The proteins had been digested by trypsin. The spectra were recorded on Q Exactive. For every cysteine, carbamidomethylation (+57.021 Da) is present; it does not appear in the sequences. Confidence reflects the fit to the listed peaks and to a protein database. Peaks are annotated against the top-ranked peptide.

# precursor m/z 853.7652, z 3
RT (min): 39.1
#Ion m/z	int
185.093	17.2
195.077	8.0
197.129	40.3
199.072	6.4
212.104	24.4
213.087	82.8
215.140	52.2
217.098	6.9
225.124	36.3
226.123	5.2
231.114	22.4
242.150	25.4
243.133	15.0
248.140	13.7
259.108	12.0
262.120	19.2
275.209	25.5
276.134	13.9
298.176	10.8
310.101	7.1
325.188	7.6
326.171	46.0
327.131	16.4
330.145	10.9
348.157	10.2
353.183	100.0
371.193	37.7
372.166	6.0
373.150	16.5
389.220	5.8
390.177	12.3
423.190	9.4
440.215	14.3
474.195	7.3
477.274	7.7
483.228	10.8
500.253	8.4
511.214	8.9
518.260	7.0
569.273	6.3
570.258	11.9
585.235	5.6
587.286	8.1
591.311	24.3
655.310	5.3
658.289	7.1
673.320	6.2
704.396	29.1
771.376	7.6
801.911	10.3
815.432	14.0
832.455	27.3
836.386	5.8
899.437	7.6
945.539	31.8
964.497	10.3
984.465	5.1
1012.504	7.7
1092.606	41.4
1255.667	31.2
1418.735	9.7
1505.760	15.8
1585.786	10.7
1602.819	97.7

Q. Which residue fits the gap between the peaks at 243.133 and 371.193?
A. The match is glutamine (Q): gap 128.060, residue mass 128.059.

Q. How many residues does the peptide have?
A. It has 21 residues.

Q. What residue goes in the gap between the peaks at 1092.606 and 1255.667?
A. The step is 163.061; tyrosine (Y) has residue mass 163.063 and matches it.

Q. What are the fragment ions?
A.
m/z 185.093: internal PS
m/z 212.104: internal PN
m/z 213.087: internal DP
m/z 215.140: a(2)+
m/z 225.124: b(2)-H2O+
m/z 242.150: internal LQ
m/z 243.133: b(2)+
m/z 248.140: internal QF-CO
m/z 275.209: y(2)+
m/z 276.134: internal QF
m/z 298.176: internal LPS
m/z 325.188: internal PNL
m/z 327.131: internal DPN
m/z 330.145: internal PSY-H2O
m/z 348.157: internal PSY
m/z 353.183: b(3)-H2O+
m/z 371.193: b(3)+
m/z 389.220: internal LQF
m/z 440.215: internal DPNL
m/z 500.253: b(4)-H2O+
m/z 518.260: b(4)+
m/z 587.286: internal YYFL
m/z 591.311: y(5)+
m/z 658.289: internal PSYYF
m/z 704.396: y(6)+
m/z 771.376: internal PSYYFL
m/z 801.911: y(13)++
m/z 815.432: y(7)-NH3+
m/z 832.455: y(7)+
m/z 945.539: y(8)+
m/z 1012.504: y(17)-H2O++
m/z 1092.606: y(9)+
m/z 1255.667: y(10)+
m/z 1418.735: y(11)+
m/z 1505.760: y(12)+
m/z 1585.786: y(13)-NH3+
m/z 1602.819: y(13)+

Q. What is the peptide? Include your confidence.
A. ELQFDPNLPSYYFLQLNSDKK - secure